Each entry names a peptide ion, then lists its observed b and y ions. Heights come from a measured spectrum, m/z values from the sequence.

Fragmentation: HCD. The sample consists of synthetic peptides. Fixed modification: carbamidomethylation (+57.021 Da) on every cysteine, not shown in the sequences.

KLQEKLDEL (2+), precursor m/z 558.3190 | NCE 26
132.1019 12 y1
242.1863 28 b2
261.1445 20 y2
370.2449 24 b3
370.7369 3 b6++
376.1714 9 y3
428.2504 45 b7++
489.2555 6 y4
492.7717 99 b8++
494.2715 3 y8++
499.2875 31 b4
617.3505 20 y5
627.3824 29 b5
740.4665 34 b6
746.3931 31 y6
855.4935 68 b7
874.4517 95 y7
984.5360 16 b8
987.5357 100 y8

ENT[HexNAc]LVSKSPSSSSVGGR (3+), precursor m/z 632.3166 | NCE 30
175.1190 2 y1
244.0928 13 b2
289.1619 13 y3
388.2303 6 y4
417.2092 8 y9++
460.7253 4 y10++
475.2623 9 y5
524.7727 10 y11++
562.2944 12 y6
568.2888 27 y12++
617.8229 32 y13++
649.3264 10 y7
674.3650 19 y14++
736.3584 9 y8
832.4047 2 b15++
833.4112 100 y9
920.4432 100 y10
1048.5382 25 y11
1135.5702 83 y12
1234.6385 36 y13
1347.7227 1 y14

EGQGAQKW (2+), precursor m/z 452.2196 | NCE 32
187.0713 9 b2
205.0972 40 y1
315.1299 8 b3
333.1921 100 y2
359.1876 2 y6++
461.2507 17 y3
532.2878 19 y4
589.3093 81 y5
699.3420 4 b7
717.3679 4 y6
774.3893 11 y7

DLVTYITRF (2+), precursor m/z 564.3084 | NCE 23
166.0863 7 y1
229.1183 57 b2
322.1874 4 y2
328.1867 32 b3
423.2350 10 y3
429.2344 13 b4
450.2529 12 y7++
481.7689 3 b8++
536.3191 24 y4
592.2977 3 b5
699.3824 39 y5
705.3818 3 b6
800.4301 100 y6
899.4985 33 y7
962.5306 6 b8

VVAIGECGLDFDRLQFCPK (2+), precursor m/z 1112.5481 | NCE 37
147.1128 15 y1
199.1441 100 b2
244.1656 59 y2
270.1812 83 b3
383.2653 3 b4
404.1962 21 y3
551.2646 3 y4
679.3232 5 y5
792.4073 5 y6
828.3871 2 y13++
921.4191 5 y15++
948.5084 28 y7
977.9611 3 y16++
1013.4797 3 y17++
1063.5353 5 y8
1210.6038 23 y9
1325.6307 11 y10
1438.7147 4 y11
1655.7668 6 y13
1784.8094 4 y14
1841.8309 14 y15
1954.9150 3 y16

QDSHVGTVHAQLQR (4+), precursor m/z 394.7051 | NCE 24
175.1190 10 y1
208.6344 1 y3++
234.5955 1 b4++
303.1775 19 y2
308.1823 3 y5++
370.2122 4 y10+++
376.7117 40 y6++
415.8985 22 y11+++
416.2616 25 y3
426.2459 16 y7++
444.9092 52 y12+++
468.1837 4 b4
476.7698 14 y8++
481.2279 1 b9++
483.2515 57 y13+++
505.2805 100 y9++
516.7465 6 b10++
544.3202 27 y4
554.8147 37 y10++
615.3573 48 y5
623.3442 3 y11++
752.4162 11 y6

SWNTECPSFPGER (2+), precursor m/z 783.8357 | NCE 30
175.1190 7 y1
274.1186 40 b2
361.1830 3 y3
388.1616 8 b3
458.2358 60 y4
475.2134 5 y8++
489.2092 8 b4
605.3042 7 y5
618.2518 4 b5
692.3362 6 y6
778.2825 2 b6
789.3890 100 y7
949.4196 70 y8
1078.4623 32 y9
1179.5099 27 y10
1293.5529 27 y11

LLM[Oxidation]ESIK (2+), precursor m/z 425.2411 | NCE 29
147.1128 27 y1
227.1754 18 b2
260.1969 5 y2
312.1571 1 y5++
347.2289 13 y3
368.6991 17 y6++
374.2108 1 b3
476.2715 15 y4
590.2854 1 b5
623.3069 100 y5
736.3909 69 y6

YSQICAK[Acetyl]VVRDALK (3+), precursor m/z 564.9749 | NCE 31
147.1128 19 y1
251.1026 14 b2
260.1969 7 y2
331.2340 11 y3
379.1612 7 b3
400.7531 3 y7++
446.2609 3 y4
485.8058 7 y8++
492.2453 2 b4
521.3244 21 y9++
601.3397 100 y10++
602.3621 10 y5
657.8818 84 y11++
701.4304 11 y6
721.9110 51 y12++
765.4271 92 y13++
800.4988 12 y7
970.6044 11 y8
1041.6415 13 y9
1201.6721 16 y10
1314.7562 4 y11

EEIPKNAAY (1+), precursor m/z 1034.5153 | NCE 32
253.1183 3 y2
259.0925 21 b2
372.1765 7 b3
438.1983 3 y4
469.2293 2 b4
566.2933 8 y5
663.3461 100 y6
711.3672 9 b6
776.4301 11 y7
782.4043 13 b7
853.4414 6 b8

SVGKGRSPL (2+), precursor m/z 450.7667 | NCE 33
187.1077 14 b2
229.1547 6 y2
244.1292 2 b3
329.2057 7 y6++
357.7165 46 y7++
407.2507 11 y8++
472.2878 2 y4
529.3093 37 y5
585.3467 1 b6
657.4042 9 y6
672.3787 3 b7
714.4257 100 y7
813.4941 1 y8

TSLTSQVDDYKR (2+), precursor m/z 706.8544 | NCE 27
175.1190 17 y1
189.0870 23 b2
302.1711 13 b3
303.2139 5 y2
403.2187 21 b4
462.2327 3 y7++
466.2773 19 y3
490.2508 2 b5
505.7487 15 y8++
556.2725 47 y9++
581.3042 20 y4
612.8146 63 y10++
618.3093 6 b6
656.3306 22 y11++
696.3311 41 y5
717.3777 5 b7
795.3995 49 y6
832.4047 3 b8
923.4581 38 y7
947.4316 5 b9
1010.4902 100 y8
1111.5378 89 y9
1224.6219 16 y10